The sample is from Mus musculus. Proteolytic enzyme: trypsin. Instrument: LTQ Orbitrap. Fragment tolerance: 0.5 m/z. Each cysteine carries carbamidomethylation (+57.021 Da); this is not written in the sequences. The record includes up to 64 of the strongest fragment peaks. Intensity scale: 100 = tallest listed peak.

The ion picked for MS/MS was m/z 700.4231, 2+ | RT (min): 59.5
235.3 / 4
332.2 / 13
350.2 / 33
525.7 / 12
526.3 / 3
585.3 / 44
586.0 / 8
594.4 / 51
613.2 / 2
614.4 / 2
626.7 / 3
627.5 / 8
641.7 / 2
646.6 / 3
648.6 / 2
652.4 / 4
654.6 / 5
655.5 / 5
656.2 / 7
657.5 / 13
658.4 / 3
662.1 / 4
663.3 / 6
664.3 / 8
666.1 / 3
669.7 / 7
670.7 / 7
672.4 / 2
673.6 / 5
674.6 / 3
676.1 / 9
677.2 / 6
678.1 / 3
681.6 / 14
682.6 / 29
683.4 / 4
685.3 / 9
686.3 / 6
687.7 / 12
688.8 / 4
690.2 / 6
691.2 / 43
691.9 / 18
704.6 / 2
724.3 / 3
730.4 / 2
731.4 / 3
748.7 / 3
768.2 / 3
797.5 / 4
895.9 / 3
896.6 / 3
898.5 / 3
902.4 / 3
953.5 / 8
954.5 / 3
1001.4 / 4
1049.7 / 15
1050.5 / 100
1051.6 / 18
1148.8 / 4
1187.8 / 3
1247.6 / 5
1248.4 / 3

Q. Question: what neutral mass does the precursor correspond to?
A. It is 1398.832 Da, since (m/z − 1.00728) × 2 gives that value.

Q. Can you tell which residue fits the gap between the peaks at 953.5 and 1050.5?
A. Measured gap 97.0 versus residue mass 97.1: a match to proline (P).

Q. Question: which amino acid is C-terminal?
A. Residue: lysine (K).

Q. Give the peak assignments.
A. 797.5: y7, 896.6: y8 +V, 953.5: y9 +G, 1050.5: y10 +P, 525.7: y10 2+, 594.4: y11 2+ +H, 350.2: b3 +LVH, 902.4: b9, 1001.4: b10 +V, 1148.8: b11 +F, 1247.6: b12 +V, 332.2: b3-H2O, 656.2: b7-H2O, 585.3: b6-H2O or y11-H2O 2+, 691.2: parent-H2O 2+, 954.5: y9 iso1, 1051.6: y10 iso1, 1248.4: b12 iso1

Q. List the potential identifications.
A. LVHPGVAEVVFVK(+6.02)
How sure: confident